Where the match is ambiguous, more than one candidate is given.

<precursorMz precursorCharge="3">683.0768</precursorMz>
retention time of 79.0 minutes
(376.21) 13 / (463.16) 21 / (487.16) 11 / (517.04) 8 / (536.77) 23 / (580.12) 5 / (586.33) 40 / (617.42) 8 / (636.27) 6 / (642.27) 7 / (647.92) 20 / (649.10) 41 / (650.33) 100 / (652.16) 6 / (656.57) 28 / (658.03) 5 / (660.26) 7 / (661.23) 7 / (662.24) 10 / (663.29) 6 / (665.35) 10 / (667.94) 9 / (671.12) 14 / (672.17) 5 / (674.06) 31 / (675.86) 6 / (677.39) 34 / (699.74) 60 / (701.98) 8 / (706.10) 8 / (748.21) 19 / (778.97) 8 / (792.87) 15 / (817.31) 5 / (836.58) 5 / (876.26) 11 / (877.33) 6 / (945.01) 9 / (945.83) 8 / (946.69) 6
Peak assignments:
  376.21 y1
  463.16 y2
  487.16 b4++
  536.77 b5++
  586.33 b6++
  649.10 y3
  650.33 b7++
  699.74 b8++
  748.21 y4
  792.87 b9++
  817.31 a3
  836.58 b10++
  876.26 y5
  877.33 y5 M+1
Sequence: (tmt)-K(tmt)EEQVVQVWSK(tmt)
Probability correct: 0.99
Monoisotopic mass: 2046.2082 Da
Precursor mass error: +0.2 ppm
Intensity explained: 57%
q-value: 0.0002
From protein: Protein PRRC2C (Prrc2c, Q3TLH4)
Protein positions: 1674-1684
Organism: Mus musculus
Stretches of unproven order: K1-Q4

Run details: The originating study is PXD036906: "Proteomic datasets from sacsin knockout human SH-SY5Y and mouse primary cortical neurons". The sample under study is from Mus musculus. Enzyme: trypsin. Peptide fragmentation: CID. Expect fragment mass errors of up to 0.5 m/z.